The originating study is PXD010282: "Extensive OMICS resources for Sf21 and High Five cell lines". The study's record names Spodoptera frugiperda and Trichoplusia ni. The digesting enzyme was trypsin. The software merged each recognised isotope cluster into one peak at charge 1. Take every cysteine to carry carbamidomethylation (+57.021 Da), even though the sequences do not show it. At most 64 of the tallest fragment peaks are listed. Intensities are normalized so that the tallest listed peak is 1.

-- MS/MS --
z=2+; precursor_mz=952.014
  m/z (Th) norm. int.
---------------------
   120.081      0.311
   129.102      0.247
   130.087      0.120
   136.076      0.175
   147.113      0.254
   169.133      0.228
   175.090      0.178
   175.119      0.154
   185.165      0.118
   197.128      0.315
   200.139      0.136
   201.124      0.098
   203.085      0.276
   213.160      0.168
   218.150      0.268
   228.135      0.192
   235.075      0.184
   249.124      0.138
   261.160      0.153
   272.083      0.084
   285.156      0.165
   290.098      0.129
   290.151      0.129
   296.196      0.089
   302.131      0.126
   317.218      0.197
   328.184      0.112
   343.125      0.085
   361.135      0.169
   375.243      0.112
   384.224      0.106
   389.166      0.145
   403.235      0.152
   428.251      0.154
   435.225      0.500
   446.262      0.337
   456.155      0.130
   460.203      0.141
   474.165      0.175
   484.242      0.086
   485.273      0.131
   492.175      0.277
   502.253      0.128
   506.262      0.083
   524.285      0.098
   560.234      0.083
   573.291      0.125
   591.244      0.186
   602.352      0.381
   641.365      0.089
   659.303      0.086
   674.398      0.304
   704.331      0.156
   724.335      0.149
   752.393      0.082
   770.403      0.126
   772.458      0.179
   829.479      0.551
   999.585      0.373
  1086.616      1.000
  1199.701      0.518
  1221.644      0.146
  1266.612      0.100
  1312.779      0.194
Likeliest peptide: MASSDVLISGLGGLGVEVAK
Est. probability: 0.99
Competing matches: none
Modifications: none | Calculated monoisotopic mass: 1902.0132 Da | Matched intensity: 59% | Bonds covered: 13 of 19 | Protein: E1 ubiquitin-activating enzyme (LOC118269427, A0A2H1X2R9) | Residues: 63-82 | Protein's organism: Spodoptera frugiperda | Order taken from the database: M1-A2, S3-D5, G10-L11, G13-L14, G15-V16
Peak identities: y1-H2O = 129.102; y1-NH3 = 130.087; y1 = 147.113; a2 = 175.090; int. VL-CO = 185.165; y2-H2O = 200.139; y2-NH3 = 201.124; b2 = 203.085; int. VL = 213.160; y2 = 218.150; int. GLG = 228.135; int. GLGG = 285.156; int. SSD = 290.098; y3 = 317.218; int. DVL = 328.184; int. ASSD = 361.135; int. SSDV = 389.166; y4-H2O = 428.251; y4 = 446.262; b5-H2O = 474.165; b5 = 492.175; b6 = 591.244; y6 = 602.352; b7 = 704.331; y8 = 772.458; y9 = 829.479; y11 = 999.585; y12 = 1086.616; y13 = 1199.701; y14 = 1312.779